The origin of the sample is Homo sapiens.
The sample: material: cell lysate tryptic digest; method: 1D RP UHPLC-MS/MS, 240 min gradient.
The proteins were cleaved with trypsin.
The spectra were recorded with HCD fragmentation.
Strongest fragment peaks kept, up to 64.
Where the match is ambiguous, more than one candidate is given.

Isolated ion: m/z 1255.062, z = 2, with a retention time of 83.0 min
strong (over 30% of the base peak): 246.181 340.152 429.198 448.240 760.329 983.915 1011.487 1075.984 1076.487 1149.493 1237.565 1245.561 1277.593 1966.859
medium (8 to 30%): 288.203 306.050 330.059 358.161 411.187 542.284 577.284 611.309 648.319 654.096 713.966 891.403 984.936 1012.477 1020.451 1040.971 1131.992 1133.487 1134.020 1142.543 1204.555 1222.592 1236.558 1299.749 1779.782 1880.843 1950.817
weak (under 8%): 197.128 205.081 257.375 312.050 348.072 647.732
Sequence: ELDAISTNEEEKEENEAESDVK with an M+1 precursor
ID confidence: 0.90
Modifications: none
Theoretical neutral mass: 2507.1035 Da
Backbone bonds with an ion: 12 of 21
Source protein: DNA primase small subunit (PRIM1, P49642)
Protein positions: 356-377
Residues the ladder does not order: E1-L2, S6-E11, N15-E16, S19-D20, V21-K22
Explained peaks: y2 246.181 | b3-H2O 340.152 | b3 358.161 | b4-H2O 411.187 | b4 429.198 | y4 448.240 | b5 542.284 | y5 577.284 | b6-H2O 611.309 | y6 648.319 | y7-NH3 760.329 | y8 891.403 | y17²⁺ 983.915 | y9 1020.451 | y19²⁺ 1075.984 | y19²⁺ isotope 1076.487 | y20²⁺ 1133.487 | y10 1149.493 | parent-H2O²⁺ 1245.561 | y11 1277.593 | y17 1966.859